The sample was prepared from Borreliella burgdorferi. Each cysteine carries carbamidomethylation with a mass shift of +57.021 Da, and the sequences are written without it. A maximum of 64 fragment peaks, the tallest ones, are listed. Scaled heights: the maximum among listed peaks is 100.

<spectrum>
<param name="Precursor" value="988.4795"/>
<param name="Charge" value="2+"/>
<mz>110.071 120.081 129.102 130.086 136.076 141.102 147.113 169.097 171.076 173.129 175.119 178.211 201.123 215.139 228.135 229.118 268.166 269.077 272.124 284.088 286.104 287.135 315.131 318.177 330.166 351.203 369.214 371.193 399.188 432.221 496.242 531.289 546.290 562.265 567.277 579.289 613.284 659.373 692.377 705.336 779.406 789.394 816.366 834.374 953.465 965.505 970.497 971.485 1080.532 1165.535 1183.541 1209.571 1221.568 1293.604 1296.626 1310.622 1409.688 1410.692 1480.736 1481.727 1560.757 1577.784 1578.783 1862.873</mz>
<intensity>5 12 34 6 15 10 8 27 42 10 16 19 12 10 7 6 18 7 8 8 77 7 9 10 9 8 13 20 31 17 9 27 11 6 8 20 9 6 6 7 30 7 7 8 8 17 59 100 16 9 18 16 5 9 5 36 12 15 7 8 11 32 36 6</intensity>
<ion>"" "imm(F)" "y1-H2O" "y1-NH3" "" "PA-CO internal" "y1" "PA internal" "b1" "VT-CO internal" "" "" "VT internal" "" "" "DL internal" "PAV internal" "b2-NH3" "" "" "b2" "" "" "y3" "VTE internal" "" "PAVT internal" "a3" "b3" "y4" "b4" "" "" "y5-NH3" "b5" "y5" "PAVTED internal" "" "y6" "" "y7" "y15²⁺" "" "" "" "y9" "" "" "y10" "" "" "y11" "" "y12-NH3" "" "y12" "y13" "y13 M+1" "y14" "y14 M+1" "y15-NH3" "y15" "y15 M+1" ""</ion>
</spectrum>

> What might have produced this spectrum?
{"[Acetyl]-QDLPAVTEDSVSLFNGNK": 0.99}

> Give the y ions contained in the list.
y1, y3, y4, y5, y6, y7, y9, y10, y11, y12, y13, y14 and y15.

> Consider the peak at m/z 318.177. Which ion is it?
Assignment for m/z 318.177: y3, i.e. the last 3 residues (GNK), charge 1+.